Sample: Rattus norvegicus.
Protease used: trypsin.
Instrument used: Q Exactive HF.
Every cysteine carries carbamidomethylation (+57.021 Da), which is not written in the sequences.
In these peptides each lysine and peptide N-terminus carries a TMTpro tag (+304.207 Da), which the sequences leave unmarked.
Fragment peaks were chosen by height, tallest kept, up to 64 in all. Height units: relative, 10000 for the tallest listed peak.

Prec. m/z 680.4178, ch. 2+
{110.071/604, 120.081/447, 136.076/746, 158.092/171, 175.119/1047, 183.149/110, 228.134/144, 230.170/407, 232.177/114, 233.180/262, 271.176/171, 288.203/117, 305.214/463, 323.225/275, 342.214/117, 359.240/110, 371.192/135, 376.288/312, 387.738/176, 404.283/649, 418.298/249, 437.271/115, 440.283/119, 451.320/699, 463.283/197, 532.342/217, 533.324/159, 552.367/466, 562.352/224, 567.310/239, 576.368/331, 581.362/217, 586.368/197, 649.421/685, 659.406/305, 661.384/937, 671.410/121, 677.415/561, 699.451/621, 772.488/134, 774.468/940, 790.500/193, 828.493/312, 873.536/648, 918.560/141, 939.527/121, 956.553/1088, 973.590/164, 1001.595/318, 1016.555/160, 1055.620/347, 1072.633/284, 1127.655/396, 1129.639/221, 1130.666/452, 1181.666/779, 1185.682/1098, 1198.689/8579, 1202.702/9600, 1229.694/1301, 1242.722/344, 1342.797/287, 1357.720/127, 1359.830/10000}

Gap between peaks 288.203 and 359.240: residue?
The gap comes to 71.037. The residue that fits is alanine (A), residue mass 71.037.

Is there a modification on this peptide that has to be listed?
No, none.

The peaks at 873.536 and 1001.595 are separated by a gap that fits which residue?
Delta = 128.059; match: glutamine (Q) (residue mass 128.059).

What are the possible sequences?
VQEIVQALR 0.99

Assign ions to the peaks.
158.092 = y1-17 | 175.119 = y1 | 271.176 = y2-17 | 288.203 = y2 | 305.214 = whole tag | 342.214 = y3-17 | 359.240 = y3 | 376.288 = a1 | 404.283 = b1 | 532.342 = b2 | 586.368 = y5 | 661.384 = b3 | 671.410 = precursor-18^2 | 699.451 = y6 | 774.468 = b4 | 828.493 = y7 | 873.536 = b5 | 939.527 = y8-17 | 956.553 = y8 | 1001.595 = b6 | 1072.633 = b7 | 1359.830 = precursor

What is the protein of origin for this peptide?
Valine--tRNA ligase, mitochondrial (Vars2, Q6MG21), residues 912 to 920.

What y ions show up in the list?
y1, y2, y3, y5, y6, y7 and y8.

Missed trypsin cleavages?
Zero missed sites.

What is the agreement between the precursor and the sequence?
The error is +0.3 ppm relative to the theoretical m/z of 680.4176.